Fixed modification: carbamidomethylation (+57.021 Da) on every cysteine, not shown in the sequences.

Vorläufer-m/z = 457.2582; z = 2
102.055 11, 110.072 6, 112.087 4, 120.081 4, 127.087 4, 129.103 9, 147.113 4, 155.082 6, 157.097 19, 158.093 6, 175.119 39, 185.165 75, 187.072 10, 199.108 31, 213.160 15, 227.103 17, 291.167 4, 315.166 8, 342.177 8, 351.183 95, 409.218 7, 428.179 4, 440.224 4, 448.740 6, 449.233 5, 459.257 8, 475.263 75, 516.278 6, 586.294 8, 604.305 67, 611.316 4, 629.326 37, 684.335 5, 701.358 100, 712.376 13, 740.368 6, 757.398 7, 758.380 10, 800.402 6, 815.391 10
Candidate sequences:
* LVPESNVR - 0.98
Calculated mass: 912.5029 Da
Matched intensity: 73%
Backbone bonds with an ion: 4 of 7
Protein: von Willebrand factor A domain-containing protein 1 (VWA1, Q6PCB0)
Organism: Homo sapiens
Neutral mass: 912.502 Da
Order not shown by the fragments: L1-V2, S5-V7
Fragment ions: E immonium = 102.055, R-NH3 immonium = 112.087, y1-NH3 = 158.093, y1 = 175.119, a2 = 185.165, PE-CO internal = 199.108, b2 = 213.160, PE internal = 227.103, y6-H2O++ = 342.177, y6++ = 351.183, PESN internal = 428.179, y4 = 475.263, y5-H2O = 586.294, y5 = 604.305, y6-NH3 = 684.335, y6 = 701.358

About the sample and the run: Organism: Homo sapiens. Label-free quantitative proteomics of microvessels isolated from human brain samples to measure drug-metabolizing enzymes, transporters and other proteins for use in physiologically based pharmacokinetic models. The samples are individual donor brains. Proteins were digested with trypsin. Measured on Q Exactive HF (HCD).